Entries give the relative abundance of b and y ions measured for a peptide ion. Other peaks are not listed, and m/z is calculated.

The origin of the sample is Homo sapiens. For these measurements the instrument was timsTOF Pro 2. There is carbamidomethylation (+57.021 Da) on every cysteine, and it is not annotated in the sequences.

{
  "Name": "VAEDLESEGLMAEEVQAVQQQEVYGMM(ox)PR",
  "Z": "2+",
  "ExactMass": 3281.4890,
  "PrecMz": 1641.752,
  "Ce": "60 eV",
  "mzs": [419.207, 607.269, 770.332, 869.401, 930.405, 1043.489, 1126.502, 1174.530],
  "intensities": [68.0, 76.3, 73.2, 39.2, 61.9, 85.5, 38.1, 100.0],
  "assignment": ["y3+", "y5+", "y6+", "y7+", "b9+", "b10+", "y9+", "b11+"]
}

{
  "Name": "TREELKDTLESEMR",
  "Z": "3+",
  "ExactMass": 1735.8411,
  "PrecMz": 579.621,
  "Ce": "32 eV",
  "mzs": [387.199, 433.208, 436.727, 516.241, 522.234, 629.325, 651.277, 716.352, 757.420, 764.361, 865.408, 980.435],
  "intensities": [45.7, 59.7, 75.2, 83.7, 40.3, 47.3, 100.0, 87.6, 67.4, 46.5, 48.1, 58.9],
  "assignment": ["b3+", "y7++", "b7++", "b4+", "y4+", "b5+", "y5+", "b12++", "b6+", "y6+", "y7+", "y8+"]
}

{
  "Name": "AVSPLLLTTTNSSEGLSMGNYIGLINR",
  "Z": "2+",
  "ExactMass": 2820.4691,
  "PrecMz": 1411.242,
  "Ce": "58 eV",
  "mzs": [289.162, 355.198, 402.246, 468.282, 515.330, 572.352, 581.366, 685.436, 694.450, 795.497, 848.499, 896.545, 962.542, 997.593, 1019.563, 1111.636, 1150.604, 1198.668, 1237.636, 1285.700, 1407.741, 1414.742, 1671.880],
  "intensities": [82.6, 38.7, 51.0, 100.0, 52.9, 43.2, 29.0, 37.4, 64.5, 37.4, 43.2, 46.5, 34.2, 52.9, 59.4, 34.2, 51.0, 47.8, 36.1, 24.5, 34.2, 34.8, 63.2],
  "assignment": ["y2+", "b4+", "y3+", "b5+", "y4+", "y5+", "b6+", "y6+", "b7+", "b8+", "y7+", "b9+", "y8+", "b10+", "y9+", "b11+", "y10+", "b12+", "y11+", "b13+", "y13+", "b14+", "b17+"]
}

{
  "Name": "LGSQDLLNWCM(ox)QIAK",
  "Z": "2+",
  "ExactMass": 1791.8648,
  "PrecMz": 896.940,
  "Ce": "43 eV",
  "mzs": [459.293, 501.230, 606.328, 614.314, 727.398, 766.359, 841.441, 952.438, 1027.521, 1066.481, 1179.565, 1292.649, 1535.734],
  "intensities": [51.6, 37.5, 100.0, 53.1, 35.2, 79.7, 33.6, 14.1, 55.5, 42.2, 74.2, 32.0, 60.2],
  "assignment": ["y4+", "b5+", "y5+", "b6+", "b7+", "y6+", "b8+", "y7+", "b9+", "y8+", "y9+", "y10+", "y12+"]
}

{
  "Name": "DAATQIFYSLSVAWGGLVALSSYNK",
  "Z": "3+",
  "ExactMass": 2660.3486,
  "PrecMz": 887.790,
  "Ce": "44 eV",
  "mzs": [683.362, 747.367, 782.404, 994.557, 1108.600, 1294.679],
  "intensities": [100.0, 82.0, 93.3, 55.1, 74.2, 57.3],
  "assignment": ["y13++", "b7+", "y7+", "y9+", "y11+", "y12+"]
}

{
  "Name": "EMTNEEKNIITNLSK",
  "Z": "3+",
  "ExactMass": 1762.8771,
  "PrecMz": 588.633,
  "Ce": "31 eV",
  "mzs": [347.229, 431.684, 451.769, 461.272, 515.816, 562.320, 580.338, 605.224, 644.859, 675.404, 701.880, 752.404, 788.488, 862.361, 902.531, 976.404, 1030.625],
  "intensities": [55.3, 3.4, 36.8, 45.9, 34.2, 71.0, 34.2, 36.8, 36.8, 52.2, 37.6, 100.0, 30.1, 37.6, 29.3, 11.3, 13.2],
  "assignment": ["y3+", "b7++", "y8++", "y4+", "y9++", "y5+", "y10++", "b5+", "y11++", "y6+", "y12++", "y13++", "y7+", "b7+", "y8+", "b8+", "y9+"]
}

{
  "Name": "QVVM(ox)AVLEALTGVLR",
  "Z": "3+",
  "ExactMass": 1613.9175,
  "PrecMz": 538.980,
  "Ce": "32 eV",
  "mzs": [444.293, 474.238, 545.275, 545.341, 644.344, 658.425, 729.462, 757.428, 858.504, 957.507, 971.588],
  "intensities": [5.7, 46.0, 38.6, 72.2, 36.9, 42.6, 26.1, 80.1, 5.1, 52.3, 100.0],
  "assignment": ["y4+", "b4+", "b5+", "y5+", "b6+", "y6+", "y7+", "b7+", "y8+", "b9+", "y9+"]
}

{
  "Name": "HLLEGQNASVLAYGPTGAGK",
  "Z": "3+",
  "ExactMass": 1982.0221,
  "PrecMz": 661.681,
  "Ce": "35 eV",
  "mzs": [530.293, 750.378, 821.415, 934.499, 1049.537, 1120.600],
  "intensities": [85.7, 80.2, 100.0, 30.8, 54.9, 67.0],
  "assignment": ["y6+", "y8+", "y9+", "y10+", "b10+", "y12+"]
}

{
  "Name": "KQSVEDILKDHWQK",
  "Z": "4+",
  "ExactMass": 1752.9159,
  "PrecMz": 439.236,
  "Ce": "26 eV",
  "mzs": [344.193, 421.219, 443.261, 461.251, 477.761, 534.303, 572.304, 591.817, 598.310, 656.338, 687.331, 713.337, 800.415, 841.432, 954.516],
  "intensities": [51.2, 62.0, 25.4, 61.0, 100.0, 49.3, 5.4, 44.9, 18.5, 62.5, 52.2, 36.6, 35.6, 32.2, 20.0],
  "assignment": ["b3+", "y6++", "b4+", "y3+", "y7++", "y8++", "b5+", "y9++", "y4+", "y10++", "b6+", "y5+", "b7+", "y6+", "y7+"]
}

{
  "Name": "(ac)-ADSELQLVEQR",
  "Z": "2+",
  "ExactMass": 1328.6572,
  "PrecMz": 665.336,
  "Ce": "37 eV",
  "mzs": [229.082, 303.178, 316.114, 432.220, 445.157, 531.289, 558.241, 644.373, 686.299, 772.431, 799.383, 885.515, 898.452, 1014.558, 1101.590, 1216.617],
  "intensities": [6.1, 16.7, 15.2, 27.7, 70.9, 49.6, 16.4, 91.7, 7.3, 100.0, 16.7, 55.5, 6.1, 15.3, 5.8, 7.4],
  "assignment": ["b2+", "y2+", "b3+", "y3+", "b4+", "y4+", "b5+", "y5+", "b6+", "y6+", "b7+", "y7+", "b8+", "y8+", "y9+", "y10+"]
}

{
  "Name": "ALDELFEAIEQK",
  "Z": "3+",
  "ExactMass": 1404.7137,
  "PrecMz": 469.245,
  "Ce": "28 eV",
  "mzs": [542.282, 588.335, 717.378, 864.446, 1334.684],
  "intensities": [83.2, 74.7, 100.0, 94.0, 10.8],
  "assignment": ["b5+", "y5+", "y6+", "y7+", "y11+"]
}

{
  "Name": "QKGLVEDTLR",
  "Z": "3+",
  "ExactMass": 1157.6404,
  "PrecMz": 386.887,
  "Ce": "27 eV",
  "mzs": [288.203, 314.182, 389.251, 427.266, 504.278, 633.320, 732.389, 770.404, 902.494, 984.536],
  "intensities": [43.9, 67.9, 39.8, 40.3, 89.6, 100.0, 26.7, 26.7, 68.8, 30.8],
  "assignment": ["y2+", "b3+", "y3+", "b4+", "y4+", "y5+", "y6+", "b7+", "y8+", "b9+"]
}

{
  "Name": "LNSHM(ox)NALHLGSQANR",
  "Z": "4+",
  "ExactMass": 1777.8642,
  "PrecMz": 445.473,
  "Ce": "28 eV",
  "mzs": [289.162, 360.199, 441.731, 488.258, 575.290, 590.813, 632.311, 646.314, 713.304, 732.860, 745.395, 784.341, 882.454, 995.538],
  "intensities": [70.3, 75.2, 100.0, 43.0, 98.3, 85.1, 88.4, 39.7, 36.4, 59.5, 37.2, 66.1, 43.0, 54.5],
  "assignment": ["y2+", "y3+", "y8++", "y4+", "y5+", "y11++", "y6+", "b12++", "b6+", "y13++", "y7+", "b7+", "y8+", "y9+"]
}

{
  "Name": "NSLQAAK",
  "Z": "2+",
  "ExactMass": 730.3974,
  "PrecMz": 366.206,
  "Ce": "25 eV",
  "mzs": [202.082, 315.166, 417.246, 443.225, 530.330],
  "intensities": [96.5, 66.2, 93.7, 21.8, 100.0],
  "assignment": ["b2+", "b3+", "y4+", "b4+", "y5+"]
}